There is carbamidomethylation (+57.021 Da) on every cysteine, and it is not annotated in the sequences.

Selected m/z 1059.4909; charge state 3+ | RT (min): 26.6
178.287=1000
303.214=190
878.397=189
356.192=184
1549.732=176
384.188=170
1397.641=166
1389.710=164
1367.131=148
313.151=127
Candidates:
1) AEKDPEEGGMRPNQMVLTSIDCPTCGRK, 0.60
2) another sequence or form, 0.40
Measured neutral mass: 3175.451 Da
Annotation:
- 303.214: y2
- 878.397: y7
- 1367.131: y24 2+

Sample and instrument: Taxonomy: Escherichia coli. Conditions of this sample: run type: fraction series; strain: K12; material: affinity pull-down eluate from cell lysate; genotype: SPA-tagged nusG; treatment: anti-FLAG pull-down, bait NusG; extract: sulfo-SDA crosslinked tryptic peptides, peptide size exclusion fraction; fraction: SEC fraction 08. Proteins were proteolysed with trypsin. Instrument = Orbitrap Fusion Lumos.